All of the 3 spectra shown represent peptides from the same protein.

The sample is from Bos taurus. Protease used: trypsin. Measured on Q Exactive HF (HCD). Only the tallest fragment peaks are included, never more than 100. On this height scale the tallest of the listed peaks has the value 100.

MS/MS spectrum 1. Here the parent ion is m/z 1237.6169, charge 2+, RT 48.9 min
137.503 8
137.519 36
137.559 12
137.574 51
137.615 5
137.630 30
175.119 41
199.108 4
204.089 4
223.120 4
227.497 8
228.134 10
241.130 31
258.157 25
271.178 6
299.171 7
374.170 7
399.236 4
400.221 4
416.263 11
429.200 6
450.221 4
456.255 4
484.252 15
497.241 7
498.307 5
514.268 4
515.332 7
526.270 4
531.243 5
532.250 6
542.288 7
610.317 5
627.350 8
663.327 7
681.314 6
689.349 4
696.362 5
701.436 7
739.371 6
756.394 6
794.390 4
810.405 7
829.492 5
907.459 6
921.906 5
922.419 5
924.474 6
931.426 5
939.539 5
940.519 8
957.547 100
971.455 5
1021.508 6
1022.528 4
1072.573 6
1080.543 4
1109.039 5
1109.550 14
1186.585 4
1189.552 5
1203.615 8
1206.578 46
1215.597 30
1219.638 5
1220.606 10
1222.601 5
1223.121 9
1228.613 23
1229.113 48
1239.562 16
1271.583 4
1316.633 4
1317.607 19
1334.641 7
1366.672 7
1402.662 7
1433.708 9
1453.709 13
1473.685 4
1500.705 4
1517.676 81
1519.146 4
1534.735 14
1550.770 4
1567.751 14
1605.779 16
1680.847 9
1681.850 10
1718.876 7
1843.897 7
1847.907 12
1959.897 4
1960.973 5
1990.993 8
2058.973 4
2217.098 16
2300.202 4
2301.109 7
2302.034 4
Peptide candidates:
#1 TRPEFYLNSYMDQQSVVGAIR (99%)
What each peak is: [(175.119, "y1"), (228.134, "internal-LN"), (241.130, "b2-NH3"), (258.157, "b2"), (271.178, "y2-NH3"), (374.170, "internal-PEF"), (399.236, "y4-NH3"), (416.263, "y4"), (456.255, "a4"), (484.252, "b4"), (498.307, "y5-NH3"), (515.332, "y5"), (701.436, "y7"), (794.390, "b6"), (829.492, "y8"), (907.459, "b7"), (921.906, "b15-H2O^2"), (922.419, "b15-NH3^2"), (939.539, "y9-H2O"), (940.519, "y9-NH3"), (957.547, "y9"), (971.455, "b16-H2O^2"), (1021.508, "b8"), (1072.573, "y10"), (1109.039, "y19^2"), (1109.550, "y19^2+i"), (1186.585, "y11-NH3"), (1203.615, "y11"), (1228.613, "precursor-H2O^2"), (1229.113, "precursor-NH3^2"), (1271.583, "b10"), (1366.672, "y12"), (1402.662, "b11"), (1453.709, "y13"), (1517.676, "b12"), (1567.751, "y14"), (1680.847, "y15"), (1681.850, "y15+i"), (1843.897, "y16"), (1959.897, "b16"), (1990.993, "y17"), (2058.973, "b17"), (2217.098, "y19")]

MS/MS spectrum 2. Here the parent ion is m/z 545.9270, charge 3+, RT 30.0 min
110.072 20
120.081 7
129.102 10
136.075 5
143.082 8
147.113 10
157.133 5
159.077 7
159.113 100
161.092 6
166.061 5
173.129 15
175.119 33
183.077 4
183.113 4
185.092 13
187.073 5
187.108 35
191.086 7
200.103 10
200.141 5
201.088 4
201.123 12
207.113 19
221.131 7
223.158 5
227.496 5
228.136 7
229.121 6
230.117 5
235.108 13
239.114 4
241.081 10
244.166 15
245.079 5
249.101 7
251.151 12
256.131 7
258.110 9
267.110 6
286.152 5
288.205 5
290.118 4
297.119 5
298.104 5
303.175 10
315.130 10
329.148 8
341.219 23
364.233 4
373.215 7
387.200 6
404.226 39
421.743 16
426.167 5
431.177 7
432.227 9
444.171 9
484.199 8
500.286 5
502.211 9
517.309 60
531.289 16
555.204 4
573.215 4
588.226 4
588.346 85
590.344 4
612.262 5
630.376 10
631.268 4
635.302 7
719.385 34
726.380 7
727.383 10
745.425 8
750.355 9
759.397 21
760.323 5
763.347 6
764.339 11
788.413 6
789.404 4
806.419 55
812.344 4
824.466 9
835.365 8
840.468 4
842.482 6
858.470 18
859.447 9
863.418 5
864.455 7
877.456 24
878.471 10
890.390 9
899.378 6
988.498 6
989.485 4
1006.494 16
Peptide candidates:
#1 SVEDAQEASMALTQR (99%)
What each peak is: [(159.077, "internal-AS"), (159.113, "a2"), (175.119, "y1"), (183.077, "internal-EA-H2O"), (187.073, "internal-DA"), (187.108, "b2"), (200.103, "internal-AQ"), (201.088, "internal-EA"), (258.110, "internal-QE"), (286.152, "y2-NH3"), (290.118, "internal-ASM"), (303.175, "y2"), (315.130, "internal-DAQ"), (329.148, "internal-AQE"), (387.200, "y3-NH3"), (404.226, "y3"), (431.177, "b4"), (444.171, "internal-EDAQ"), (484.199, "b5-H2O"), (500.286, "y4-NH3"), (502.211, "b5"), (517.309, "y4"), (588.346, "y5"), (612.262, "b6-H2O"), (719.385, "y6"), (788.413, "y7-H2O"), (806.419, "y7"), (812.344, "b8-H2O"), (859.447, "y8-H2O"), (877.456, "y8"), (899.378, "b9-H2O"), (1006.494, "y9")]

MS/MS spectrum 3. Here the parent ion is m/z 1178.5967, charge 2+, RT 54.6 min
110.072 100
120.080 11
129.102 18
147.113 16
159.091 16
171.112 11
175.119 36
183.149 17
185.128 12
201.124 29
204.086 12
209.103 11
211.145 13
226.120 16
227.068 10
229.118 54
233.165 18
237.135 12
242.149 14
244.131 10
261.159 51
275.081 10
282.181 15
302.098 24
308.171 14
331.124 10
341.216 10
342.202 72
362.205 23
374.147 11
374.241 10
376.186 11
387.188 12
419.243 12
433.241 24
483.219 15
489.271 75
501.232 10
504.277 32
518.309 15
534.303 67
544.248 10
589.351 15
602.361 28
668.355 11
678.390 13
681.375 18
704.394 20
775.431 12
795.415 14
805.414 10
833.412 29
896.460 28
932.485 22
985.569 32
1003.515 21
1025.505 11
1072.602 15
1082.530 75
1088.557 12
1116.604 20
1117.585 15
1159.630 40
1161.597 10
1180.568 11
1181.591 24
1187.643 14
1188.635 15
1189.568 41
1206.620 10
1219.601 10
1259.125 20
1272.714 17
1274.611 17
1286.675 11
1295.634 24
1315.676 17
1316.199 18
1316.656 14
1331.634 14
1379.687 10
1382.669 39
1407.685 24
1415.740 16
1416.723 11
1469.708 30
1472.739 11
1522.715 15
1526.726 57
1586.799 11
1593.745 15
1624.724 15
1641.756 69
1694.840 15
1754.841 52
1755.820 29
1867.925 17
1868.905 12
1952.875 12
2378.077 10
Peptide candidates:
#1 DIIFLLDGSSNVGETNFPYVR (99%)
What each peak is: [(120.080, "F immonium"), (175.119, "y1"), (201.124, "a2"), (229.118, "b2"), (342.202, "b3"), (374.241, "internal-IIF"), (387.188, "internal-VGET"), (419.243, "y3-H2O"), (489.271, "b4"), (534.303, "y4"), (602.361, "b5"), (681.375, "y5"), (795.415, "y6"), (896.460, "y7"), (1025.505, "y8"), (1082.530, "y9"), (1181.591, "y10"), (1295.634, "y11"), (1382.669, "y12"), (1469.708, "y13"), (1526.726, "y14"), (1624.724, "y15-NH3"), (1641.756, "y15"), (1754.841, "y16"), (1867.925, "y17")]

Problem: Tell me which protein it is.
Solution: Collagen alpha-3(VI) chain (COL6A3, E1BB91).